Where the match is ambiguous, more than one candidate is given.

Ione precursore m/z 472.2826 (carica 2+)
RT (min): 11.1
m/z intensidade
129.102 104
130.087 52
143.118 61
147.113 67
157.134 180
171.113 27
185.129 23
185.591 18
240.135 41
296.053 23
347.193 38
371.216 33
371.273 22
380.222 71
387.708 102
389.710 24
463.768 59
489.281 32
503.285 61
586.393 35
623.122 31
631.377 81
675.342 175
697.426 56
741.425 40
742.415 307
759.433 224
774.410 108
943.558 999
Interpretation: AIQKGVAEK, very strong, 98%
Modifications: none
Formula: C41H74N12O13
Precursor error: +0.9 ppm
Bonds covered: 5 of 8
Protein match: Ras GTPase-activating-like protein IQGAP1 (IQGAP1, P46940)
Species: Homo sapiens
Residues the ladder does not order: A1-I2, G5-V6, A7-E8
Fragment matches: {"precursor": 943.558, "y7-NH3": 742.415, "y7": 759.433, "a2": 157.134, "y1-H2O": 129.102, "y6": 631.377, "y7^2": 380.222, "y1": 147.113, "y5": 503.285, "precursor-NH3^2": 463.768, "y1-NH3": 130.087, "y7-H2O": 741.425, "y3": 347.193, "y7-H2O^2": 371.216, "b2": 185.129}

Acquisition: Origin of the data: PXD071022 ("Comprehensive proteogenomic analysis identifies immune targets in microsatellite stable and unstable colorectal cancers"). Species sampled: Homo sapiens. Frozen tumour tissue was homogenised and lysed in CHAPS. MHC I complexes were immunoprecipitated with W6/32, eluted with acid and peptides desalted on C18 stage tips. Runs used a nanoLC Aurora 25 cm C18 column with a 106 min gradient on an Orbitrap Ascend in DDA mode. Sample conditions: material: primary tumor tissue (colon); clinical group: gastrointestinal stromal tumor; extract: HLA class I peptides (W6/32 immunoprecipitation). Data were acquired on peptides that had not been treated with a protease. Mass spectrometer: Orbitrap Ascend.